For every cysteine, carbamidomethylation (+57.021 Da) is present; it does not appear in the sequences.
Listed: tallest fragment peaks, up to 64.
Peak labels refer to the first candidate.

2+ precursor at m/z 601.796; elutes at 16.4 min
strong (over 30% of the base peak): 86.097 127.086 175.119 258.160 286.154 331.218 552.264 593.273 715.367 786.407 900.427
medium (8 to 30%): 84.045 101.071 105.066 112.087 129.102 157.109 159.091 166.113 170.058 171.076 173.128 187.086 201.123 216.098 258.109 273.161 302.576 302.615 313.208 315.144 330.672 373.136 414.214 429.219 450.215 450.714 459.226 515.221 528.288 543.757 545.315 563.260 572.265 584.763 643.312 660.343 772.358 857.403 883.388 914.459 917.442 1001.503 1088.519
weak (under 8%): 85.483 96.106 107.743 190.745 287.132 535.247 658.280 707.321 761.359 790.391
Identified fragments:
175.119 y1 +R
331.218 y2 +R
545.315 y4 +VD
273.161 y4++
660.343 y5 +D
330.672 y5++
917.442 y7 +QE
459.226 y7++
552.264 y8++ +W
286.154 b2 +VW
414.214 b3 +Q
658.280 b5 +ED
157.109 y1-H2O
313.208 y2-H2O
429.219 y3-NH3
528.288 y4-NH3
643.312 y5-NH3
772.358 y6-NH3
900.427 y7-NH3
450.215 y7-H2O++
450.714 y7-NH3++
543.757 y8-NH3++
258.160 a2
258.109 int. QE
315.144 int. WQ
373.136 int. QED
84.045 imm E-H2O
101.071 imm Q
112.087 imm R-NH3
159.091 imm W
Likeliest peptide: VWQEDVDRR - strong
Mods: none
Molecular formula: C51H79N17O17
Monoisotopic mass: 1201.5840 Da
Intensity explained: 50%
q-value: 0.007
Precursor neutral mass: 1201.577 Da

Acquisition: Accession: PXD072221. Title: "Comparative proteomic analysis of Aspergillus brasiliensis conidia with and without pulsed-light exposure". Sample species: Aspergillus brasiliensis CBS 101740. Experimental condition: strain: CBS 101740; material: conidia; treatment: untreated control; dose: 0 J/cm2. Digestion: trypsin. The spectra were recorded on Q Exactive HF.